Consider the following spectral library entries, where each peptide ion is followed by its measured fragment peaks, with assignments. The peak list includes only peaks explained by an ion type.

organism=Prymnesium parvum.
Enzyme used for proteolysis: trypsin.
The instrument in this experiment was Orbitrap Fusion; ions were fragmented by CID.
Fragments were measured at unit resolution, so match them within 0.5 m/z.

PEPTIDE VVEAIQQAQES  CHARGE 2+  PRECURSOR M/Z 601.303
217.1 : 17 y2-H2O / 235.1 : 20 y2 / 363.3 : 16 y3 /
434.2 : 20 y4 / 512.3 : 100 b5 / 562.2 : 51 y5 /
593.3 : 59 parent-NH3++ / 640.3 : 26 b6 / 690.4 : 82 y6
Confidence: very high, 99%

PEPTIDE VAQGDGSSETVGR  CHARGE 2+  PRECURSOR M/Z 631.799
232.3 : 24 y2 / 356.3 : 24 b4 / 432.4 : 20 y4 /
546.8 : 62 y11++ / 597.4 : 26 b7-H2O / 623.1 : 100 parent-H2O++ /
648.3 : 35 y6 / 792.3 : 56 y8 / 964.4 : 49 y10
Confidence: very high, 99%

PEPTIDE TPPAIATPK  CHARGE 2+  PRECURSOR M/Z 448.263
171.1 : 32 a2 / 199.2 : 46 b2 / 244.1 : 4 y2 /
296.2 : 3 b3 / 345.3 : 11 y3 / 349.3 : 44 y7++ or b4-H2O /
397.7 : 17 y8++ / 439.8 : 34 parent-H2O++ / 480.3 : 4 b5 /
529.4 : 8 y5 / 551.3 : 7 b6 / 552.2 : 3 b6 iso1 /
697.5 : 100 y7 / 698.4 : 44 y7 iso1
Confidence: very high, 99%